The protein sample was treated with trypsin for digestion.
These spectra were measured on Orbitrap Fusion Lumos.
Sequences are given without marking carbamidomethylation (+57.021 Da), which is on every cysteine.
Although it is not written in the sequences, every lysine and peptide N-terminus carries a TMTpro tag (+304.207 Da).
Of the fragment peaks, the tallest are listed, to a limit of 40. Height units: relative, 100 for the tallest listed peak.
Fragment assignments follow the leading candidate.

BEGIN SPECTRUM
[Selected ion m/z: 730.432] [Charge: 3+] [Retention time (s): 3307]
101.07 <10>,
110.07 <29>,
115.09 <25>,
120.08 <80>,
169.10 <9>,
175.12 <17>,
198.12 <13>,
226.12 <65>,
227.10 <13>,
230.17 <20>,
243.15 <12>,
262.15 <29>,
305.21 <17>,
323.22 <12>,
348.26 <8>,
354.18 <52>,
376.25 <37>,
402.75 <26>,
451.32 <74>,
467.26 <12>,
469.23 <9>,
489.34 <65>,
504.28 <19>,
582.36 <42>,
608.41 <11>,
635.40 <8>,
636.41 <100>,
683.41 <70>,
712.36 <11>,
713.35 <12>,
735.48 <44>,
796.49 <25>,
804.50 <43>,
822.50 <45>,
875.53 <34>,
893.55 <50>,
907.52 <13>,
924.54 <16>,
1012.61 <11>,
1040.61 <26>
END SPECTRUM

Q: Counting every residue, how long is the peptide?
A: Its length is 14 residues.

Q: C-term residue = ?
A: The residue is lysine (K).

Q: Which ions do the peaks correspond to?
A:
* 101.07 = immonium Q
* 120.08 = immonium F
* 198.12 = internal PQ-CO
* 226.12 = internal PQ
* 305.21 = cleaved tag
* 348.26 = a(1)
* 354.18 = internal PQQ
* 376.25 = b(1)
* 451.32 = y(1)
* 467.26 = internal PQQL
* 489.34 = b(2)
* 582.36 = y(2)
* 608.41 = a(3)
* 636.41 = b(3)
* 683.41 = y(3)
* 735.48 = b(4)
* 796.49 = y(4)
* 804.50 = b(5)-H2O
* 822.50 = b(5)
* 875.53 = b(6)-H2O
* 893.55 = b(6)
* 907.52 = y(13)(2+)
* 1040.61 = b(7)

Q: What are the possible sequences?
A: ALFVSAFPQQLTMK
Match confidence: confident, 99%